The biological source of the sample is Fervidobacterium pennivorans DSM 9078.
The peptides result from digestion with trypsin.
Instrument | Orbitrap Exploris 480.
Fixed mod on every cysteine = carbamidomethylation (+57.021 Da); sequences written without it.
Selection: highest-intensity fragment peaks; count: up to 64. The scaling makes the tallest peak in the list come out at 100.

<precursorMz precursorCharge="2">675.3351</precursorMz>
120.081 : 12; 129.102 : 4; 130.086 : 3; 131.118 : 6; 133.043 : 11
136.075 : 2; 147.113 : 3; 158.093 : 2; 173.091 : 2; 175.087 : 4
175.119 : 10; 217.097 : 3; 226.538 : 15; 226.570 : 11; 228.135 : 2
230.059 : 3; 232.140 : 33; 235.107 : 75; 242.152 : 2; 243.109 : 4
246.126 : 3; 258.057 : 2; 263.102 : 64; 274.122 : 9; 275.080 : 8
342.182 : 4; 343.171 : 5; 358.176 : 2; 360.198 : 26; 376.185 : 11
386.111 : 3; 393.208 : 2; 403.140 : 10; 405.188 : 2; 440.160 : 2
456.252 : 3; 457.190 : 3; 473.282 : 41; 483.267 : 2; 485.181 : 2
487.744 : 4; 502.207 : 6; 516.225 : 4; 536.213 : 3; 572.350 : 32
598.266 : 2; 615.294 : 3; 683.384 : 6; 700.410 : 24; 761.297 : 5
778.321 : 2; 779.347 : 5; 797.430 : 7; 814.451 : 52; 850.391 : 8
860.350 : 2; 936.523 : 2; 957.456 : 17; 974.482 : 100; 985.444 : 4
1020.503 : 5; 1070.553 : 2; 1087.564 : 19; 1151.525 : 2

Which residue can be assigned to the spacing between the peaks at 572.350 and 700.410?
Spacing 128.060 -> glutamine (Q), residue mass 128.059.

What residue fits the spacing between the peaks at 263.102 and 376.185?
That is a gap of 113.083, so it matches leucine or isoleucine (L/I) (residue mass 113.084).

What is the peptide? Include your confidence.
DFICNQVLQGR 0.99

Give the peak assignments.
imm F at 120.08; imm C(cam) at 133.04; y1-NH3 at 158.09; y1 at 175.12; internal-QV at 228.14; y2 at 232.14; a2 at 235.11; internal-LQ at 242.15; internal-NQ at 243.11; internal-IC-CO at 246.13; b2 at 263.10; internal-IC at 274.12; internal-CN at 275.08; y3-NH3 at 343.17; b3-H2O at 358.18; y3 at 360.20; b3 at 376.19; internal-CNQ at 403.14; y4-NH3 at 456.25; y4 at 473.28; y8++ at 487.74; internal-CNQV at 502.21; internal-ICNQ at 516.23; b4 at 536.21; y5 at 572.35; y6-NH3 at 683.38; y6 at 700.41; b6-NH3 at 761.30; b6 at 778.32; y7-NH3 at 797.43; y7 at 814.45; y8-NH3 at 957.46; y8 at 974.48; y9 at 1087.56

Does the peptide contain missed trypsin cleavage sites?
It has none.

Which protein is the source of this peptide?
ABC-type dipeptide transport system, periplasmic component (Ferpe_1462, H9UDD8), residues 349 to 359.

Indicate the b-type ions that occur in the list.
b2, b3, b4 and b6.

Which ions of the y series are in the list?
y1, y2, y3, y4, y5, y6, y7, y8 and y9.